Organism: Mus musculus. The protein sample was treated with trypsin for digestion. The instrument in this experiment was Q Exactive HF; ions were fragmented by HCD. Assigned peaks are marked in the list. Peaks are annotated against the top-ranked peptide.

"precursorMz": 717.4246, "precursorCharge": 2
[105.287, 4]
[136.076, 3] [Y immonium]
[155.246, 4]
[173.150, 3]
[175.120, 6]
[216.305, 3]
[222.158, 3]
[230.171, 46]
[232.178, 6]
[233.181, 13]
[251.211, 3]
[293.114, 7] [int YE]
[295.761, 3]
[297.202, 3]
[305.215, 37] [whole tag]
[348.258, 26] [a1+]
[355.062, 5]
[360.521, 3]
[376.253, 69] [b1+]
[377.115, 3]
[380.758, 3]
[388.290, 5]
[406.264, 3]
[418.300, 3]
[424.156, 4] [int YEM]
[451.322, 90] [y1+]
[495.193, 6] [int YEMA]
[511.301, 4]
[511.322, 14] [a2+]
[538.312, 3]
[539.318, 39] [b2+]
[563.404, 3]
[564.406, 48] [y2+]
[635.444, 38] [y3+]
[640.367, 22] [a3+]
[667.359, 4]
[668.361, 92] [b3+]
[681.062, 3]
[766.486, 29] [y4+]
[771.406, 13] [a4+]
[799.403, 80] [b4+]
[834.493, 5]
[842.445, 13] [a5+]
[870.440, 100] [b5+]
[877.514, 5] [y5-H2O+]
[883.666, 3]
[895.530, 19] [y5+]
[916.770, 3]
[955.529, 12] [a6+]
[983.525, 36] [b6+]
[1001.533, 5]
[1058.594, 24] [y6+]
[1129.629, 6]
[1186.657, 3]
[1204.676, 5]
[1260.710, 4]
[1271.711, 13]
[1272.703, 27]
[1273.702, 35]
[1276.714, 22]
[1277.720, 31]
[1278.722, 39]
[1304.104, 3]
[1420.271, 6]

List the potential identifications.
[+304.2071]-AYEMALK[+304.2071] [99%]

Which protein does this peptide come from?
Glycolipid transfer protein (Gltp, Q9JL62), residues 131 to 137.

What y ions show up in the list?
y1, y2, y3, y4, y5 and y6.

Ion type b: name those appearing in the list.
b1, b2, b3, b4, b5 and b6.